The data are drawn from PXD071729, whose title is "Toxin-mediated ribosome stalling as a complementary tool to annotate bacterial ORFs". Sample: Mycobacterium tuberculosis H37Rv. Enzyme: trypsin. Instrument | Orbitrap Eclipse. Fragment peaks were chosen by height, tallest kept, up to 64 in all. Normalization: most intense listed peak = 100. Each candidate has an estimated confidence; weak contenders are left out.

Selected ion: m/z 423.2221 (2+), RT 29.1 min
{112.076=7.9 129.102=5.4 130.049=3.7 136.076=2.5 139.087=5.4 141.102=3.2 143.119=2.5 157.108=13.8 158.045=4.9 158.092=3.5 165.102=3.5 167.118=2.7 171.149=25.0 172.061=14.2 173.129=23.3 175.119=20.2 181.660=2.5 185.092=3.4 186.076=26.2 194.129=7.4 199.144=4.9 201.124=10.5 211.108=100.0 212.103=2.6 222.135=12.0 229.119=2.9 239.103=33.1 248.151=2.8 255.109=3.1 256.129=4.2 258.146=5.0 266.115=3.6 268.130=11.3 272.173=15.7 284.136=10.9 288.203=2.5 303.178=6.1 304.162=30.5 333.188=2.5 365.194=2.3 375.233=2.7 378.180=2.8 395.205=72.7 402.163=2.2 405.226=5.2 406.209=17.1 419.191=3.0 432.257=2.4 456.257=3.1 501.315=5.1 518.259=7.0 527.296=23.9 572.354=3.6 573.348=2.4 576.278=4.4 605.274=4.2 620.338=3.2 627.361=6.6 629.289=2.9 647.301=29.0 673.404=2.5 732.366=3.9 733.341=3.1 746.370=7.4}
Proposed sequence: VVEVDER - 99%
PTMs: none
Formula: C35H60N10O14
Theoretical neutral mass: 844.4290 Da
Precursor error: +0.7 ppm
Matched intensity: 22%
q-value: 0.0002
Measured neutral mass: 844.430 Da
Stretches of unproven order: none
Labelled peaks: y2+ at 304.162, y5+ at 647.301, a2+ at 171.149, y1+ at 175.119, y1-H2O+ at 157.108, y6+ at 746.370, y4+ at 518.259, b2+ at 199.144, y1-NH3+ at 158.092, y3+ at 419.191, y5-H2O+ at 629.289, y3-NH3+ at 402.163